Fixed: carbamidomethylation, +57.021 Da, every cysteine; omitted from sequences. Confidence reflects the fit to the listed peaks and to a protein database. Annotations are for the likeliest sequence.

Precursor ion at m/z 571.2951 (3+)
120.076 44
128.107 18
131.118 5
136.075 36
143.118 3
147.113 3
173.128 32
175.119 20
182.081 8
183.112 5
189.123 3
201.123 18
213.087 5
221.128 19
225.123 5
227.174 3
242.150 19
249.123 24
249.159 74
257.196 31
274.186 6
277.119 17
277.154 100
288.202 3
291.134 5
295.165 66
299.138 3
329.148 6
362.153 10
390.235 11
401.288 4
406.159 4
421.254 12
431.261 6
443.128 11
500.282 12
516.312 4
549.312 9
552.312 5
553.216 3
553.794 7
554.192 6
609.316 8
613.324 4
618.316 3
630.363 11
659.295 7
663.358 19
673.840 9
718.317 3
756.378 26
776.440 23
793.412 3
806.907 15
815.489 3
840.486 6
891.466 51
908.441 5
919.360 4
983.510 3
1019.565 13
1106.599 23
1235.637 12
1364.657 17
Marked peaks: 175.119 (y1), 274.186 (y2), 421.254 (y3), 549.312 (y4), 663.358 (y5), 776.440 (y6), 891.466 (y7), 1019.565 (y8), 1106.599 (y9), 553.794 (y9²⁺), 1235.637 (y10), 618.316 (y10²⁺), 1364.657 (y11), 756.378 (y12²⁺), 806.907 (y13²⁺), 201.123 (b2), 609.316 (y10-H2O²⁺), 673.840 (y11-H2O²⁺), 183.112 (b2-H2O), 173.128 (a2), 406.159 (internal-FEE)
Candidate: VTFEESKDLNQFVR [secure, 99%]
Molecular formula: C76H118N20O25 | Monoisotopic mass: 1710.8577 Da | Precursor mass error: +3.4 ppm | Explained intensity: 35% | Protein: Altered inheritance of mitochondria protein 24, mitochondrial (SMACR_07712, A0A8S9A190) | Taxon: Sordaria macrospora

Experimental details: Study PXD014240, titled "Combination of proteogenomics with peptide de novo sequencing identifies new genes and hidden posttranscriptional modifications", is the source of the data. The sample derives from Sordaria macrospora. The sample: strain: R19027 (wild type); genotype: wild type; genome: PRJNA391581; material: mycelium; time: 7 days; medium: BMM liquid medium; method: trypsin digestion, pH 8. Enzyme: trypsin.